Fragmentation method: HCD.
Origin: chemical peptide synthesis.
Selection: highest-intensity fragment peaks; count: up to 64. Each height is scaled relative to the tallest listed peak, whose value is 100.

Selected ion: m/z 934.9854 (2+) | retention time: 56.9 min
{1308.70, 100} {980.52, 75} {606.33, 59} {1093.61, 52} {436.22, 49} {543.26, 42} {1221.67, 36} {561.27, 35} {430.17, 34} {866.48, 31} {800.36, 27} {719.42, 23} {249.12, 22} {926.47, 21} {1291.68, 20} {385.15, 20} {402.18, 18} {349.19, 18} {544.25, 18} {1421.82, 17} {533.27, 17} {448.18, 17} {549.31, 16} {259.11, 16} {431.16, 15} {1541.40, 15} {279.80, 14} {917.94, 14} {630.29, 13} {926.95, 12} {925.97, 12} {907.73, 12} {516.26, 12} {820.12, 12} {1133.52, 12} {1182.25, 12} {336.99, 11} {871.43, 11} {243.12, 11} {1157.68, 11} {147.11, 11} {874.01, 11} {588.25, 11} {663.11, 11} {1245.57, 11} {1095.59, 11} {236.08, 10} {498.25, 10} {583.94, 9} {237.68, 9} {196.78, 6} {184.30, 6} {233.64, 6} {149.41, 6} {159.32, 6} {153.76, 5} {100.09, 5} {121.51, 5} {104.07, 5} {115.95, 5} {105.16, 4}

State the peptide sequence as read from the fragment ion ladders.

Precursor m/z = 934.9854, charge = 2+, neutral mass = 1867.956 Da.

y series, reading in from the C-terminus, initial value water plus a proton (19.018):
y1 147.11: +128.09 = K
y3 349.19: +202.08 = a gap that could be A + M, or T + T
y4 436.22: +87.03 = S
y5 549.31: +113.09 = L/I
y6 606.33: +57.02 = G
y7 719.42: +113.09 = L/I
y8 866.48: +147.06 = F
y9 980.52: +114.04 = N
y10 1093.61: +113.09 = L/I
y11 1221.67: +128.06 = Q
y12 1308.70: +87.03 = S
Interval from the last y ion to the full peptide (MH+): 560.26 = a gap (residues unknown)

Stepping through the b ions from the N-terminus, beginning from a proton (1.007):
b ion 448.18: +447.17 = a gap (residues unknown)
b ion 561.27: +113.09 = L/I

From these steps alone: <447.17>LSQLNFLGLS<202.08>K. L is written for L/I.

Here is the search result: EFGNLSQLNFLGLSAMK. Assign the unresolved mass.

EFGN accounts for the 447.17 gap (calc. 447.175).
AM accounts for the 202.08 gap (calc. 202.078).
Peptide mass: 1867.950 Da (calculated).

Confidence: 0.99
Fragment assignments: 1308.70 [y_12]; 980.52 [y_9]; 606.33 [y_6]; 1093.61 [y_10]; 436.22 [y_4]; 543.26 [b_5-18]; 1221.67 [y_11]; 561.27 [b_5]; 430.17 [b_4-18]; 866.48 [y_8]; 719.42 [y_7]; 249.12 [a_2]; 926.47 [precursor-17(2+)]; 1291.68 [y_12-17]; 349.19 [y_3]; 533.27 [a_5]; 448.18 [b_4]; 549.31 [y_5]; 259.11 [b_2-18]; 431.16 [b_4-17]; 630.29 [b_6-18]; 925.97 [precursor-18(2+)]; 1133.52 [b_10-17]; 871.43 [b_8-18]; 147.11 [y_1]